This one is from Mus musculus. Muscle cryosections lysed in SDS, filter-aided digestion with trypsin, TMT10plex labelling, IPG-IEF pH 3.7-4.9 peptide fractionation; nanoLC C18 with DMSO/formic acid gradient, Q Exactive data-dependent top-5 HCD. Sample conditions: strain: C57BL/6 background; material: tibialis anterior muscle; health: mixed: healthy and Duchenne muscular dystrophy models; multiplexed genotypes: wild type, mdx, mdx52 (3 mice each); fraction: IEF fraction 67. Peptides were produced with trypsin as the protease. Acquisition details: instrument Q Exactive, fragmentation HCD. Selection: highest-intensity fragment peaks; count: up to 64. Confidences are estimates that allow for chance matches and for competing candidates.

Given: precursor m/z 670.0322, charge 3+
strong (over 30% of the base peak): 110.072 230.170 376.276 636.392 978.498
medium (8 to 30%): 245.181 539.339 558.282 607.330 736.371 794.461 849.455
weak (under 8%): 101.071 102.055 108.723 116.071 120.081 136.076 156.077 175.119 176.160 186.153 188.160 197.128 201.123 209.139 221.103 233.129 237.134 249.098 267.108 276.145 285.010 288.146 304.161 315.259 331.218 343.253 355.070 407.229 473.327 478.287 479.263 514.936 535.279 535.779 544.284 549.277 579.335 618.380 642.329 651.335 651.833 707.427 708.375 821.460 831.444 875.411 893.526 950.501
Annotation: 376.276 (y1), 539.339 (y2), 636.392 (y3), 707.427 (y4), 794.461 (y5), 893.526 (y6), 331.218 (b1), 478.287 (b2), 607.330 (b3), 736.371 (b4), 849.455 (b5), 978.498 (b6), 558.282 (b7 2+), 651.335 (b9 2+), 618.380 (y3-H2O), 831.444 (b5-H2O), 549.277 (b7-H2O 2+), 642.329 (b9-H2O 2+), 579.335 (a3), 708.375 (a4), 821.460 (a5), 950.501 (a6), 209.139 (int(HV-CO)), 237.134 (int(HV)), 249.098 (int(EH-H2O)), 267.108 (int(EH)), 479.263 (int(LEHV)), 102.055 (immonium E), 110.072 (immonium H), 120.081 (immonium F), 136.076 (immonium Y), 230.170 (tag ion)
Proposed peptide: [+229.1629]-TFEELEHVSAPYK[+229.1629]
Reliability: almost certain, 99%
Molecular formula: C87[13C]8H144N18[15N]2O27; Theoretical neutral mass: 2007.0719 Da; Precursor error: +1.4 ppm; Bond coverage: 12 of 12; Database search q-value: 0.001; Source protein: S1 RNA-binding domain-containing protein 1 (Srbd1, Q497V5); Residues: 299-311; Organism: Mus musculus; Residues the ladder does not order: none